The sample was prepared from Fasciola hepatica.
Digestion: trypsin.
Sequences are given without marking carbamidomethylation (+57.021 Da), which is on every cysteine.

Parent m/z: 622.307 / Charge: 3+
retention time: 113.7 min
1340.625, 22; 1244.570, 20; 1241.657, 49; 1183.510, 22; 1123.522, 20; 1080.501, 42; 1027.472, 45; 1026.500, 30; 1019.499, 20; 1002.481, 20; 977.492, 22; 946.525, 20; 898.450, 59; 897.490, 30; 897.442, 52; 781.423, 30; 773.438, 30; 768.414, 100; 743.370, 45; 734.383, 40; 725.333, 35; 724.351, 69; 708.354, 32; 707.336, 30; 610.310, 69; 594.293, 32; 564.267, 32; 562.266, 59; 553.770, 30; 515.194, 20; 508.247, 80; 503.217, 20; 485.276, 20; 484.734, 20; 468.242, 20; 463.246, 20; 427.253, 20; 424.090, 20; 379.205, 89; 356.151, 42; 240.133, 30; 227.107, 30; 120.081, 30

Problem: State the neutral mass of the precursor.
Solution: Computed: 1863.899 Da. Method: (m/z − 1.00728) × 3.

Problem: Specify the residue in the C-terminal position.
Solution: It is arginine (R).

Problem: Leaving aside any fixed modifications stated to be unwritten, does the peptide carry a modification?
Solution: No reportable modification.

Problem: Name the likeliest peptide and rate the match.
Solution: EQKEINPEEFIEGFR
Reliability: 99%
Next best: nothing close

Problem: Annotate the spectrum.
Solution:
m/z 120.081: imm. F
m/z 379.205: y3
m/z 484.734: b8^2
m/z 508.247: y4
m/z 562.266: y9^2
m/z 610.310: b5-H2O
m/z 724.351: b6-H2O
m/z 725.333: b6-NH3
m/z 897.442: y7
m/z 898.450: y7 13C
m/z 1123.522: y9
m/z 1244.570: b10
m/z 1340.625: b11-NH3

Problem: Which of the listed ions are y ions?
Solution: y3, y4, y7 and y9.

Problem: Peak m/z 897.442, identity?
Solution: At m/z 897.442: y7, corresponding to the last 7 residues (EFIEGFR), charge 1+.